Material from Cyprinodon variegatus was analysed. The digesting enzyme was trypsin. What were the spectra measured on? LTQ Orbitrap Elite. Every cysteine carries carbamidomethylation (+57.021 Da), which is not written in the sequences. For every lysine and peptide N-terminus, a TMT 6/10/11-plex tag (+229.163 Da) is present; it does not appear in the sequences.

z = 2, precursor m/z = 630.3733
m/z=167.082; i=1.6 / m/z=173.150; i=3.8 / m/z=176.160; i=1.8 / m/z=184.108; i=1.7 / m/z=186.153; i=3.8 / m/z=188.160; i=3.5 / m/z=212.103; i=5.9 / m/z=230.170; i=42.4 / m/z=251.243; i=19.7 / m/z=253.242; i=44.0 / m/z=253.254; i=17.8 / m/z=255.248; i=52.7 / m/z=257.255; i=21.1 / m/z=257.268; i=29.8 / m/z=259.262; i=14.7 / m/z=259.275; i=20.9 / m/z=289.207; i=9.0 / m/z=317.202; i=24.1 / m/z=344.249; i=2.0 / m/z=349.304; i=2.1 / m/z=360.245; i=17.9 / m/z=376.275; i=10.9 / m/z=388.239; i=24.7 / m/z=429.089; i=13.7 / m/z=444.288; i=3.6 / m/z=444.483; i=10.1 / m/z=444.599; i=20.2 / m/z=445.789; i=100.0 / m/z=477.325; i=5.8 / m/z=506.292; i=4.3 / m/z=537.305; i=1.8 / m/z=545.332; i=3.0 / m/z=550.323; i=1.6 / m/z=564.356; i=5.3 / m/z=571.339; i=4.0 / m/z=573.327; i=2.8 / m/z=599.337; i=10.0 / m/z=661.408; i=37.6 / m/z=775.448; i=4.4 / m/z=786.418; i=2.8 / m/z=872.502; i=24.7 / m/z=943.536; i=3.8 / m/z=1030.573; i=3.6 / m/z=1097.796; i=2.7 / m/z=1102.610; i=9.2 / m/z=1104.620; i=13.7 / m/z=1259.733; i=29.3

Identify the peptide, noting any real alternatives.
* SAPNPSTK, secure

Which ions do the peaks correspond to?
{"cleaved tag": 230.170, "a1": 289.207, "b1": 317.202, "a2": 360.245, "y1": 376.275, "b2": 388.239, "y2": 477.325, "y3": 564.356, "a4": 571.339, "b4": 599.337, "y4": 661.408, "y5": 775.448, "y6": 872.502, "y7": 943.536, "parent": 1259.733}

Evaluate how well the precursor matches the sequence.
The calculated value is m/z 630.3716, and the resulting error is +2.7 ppm.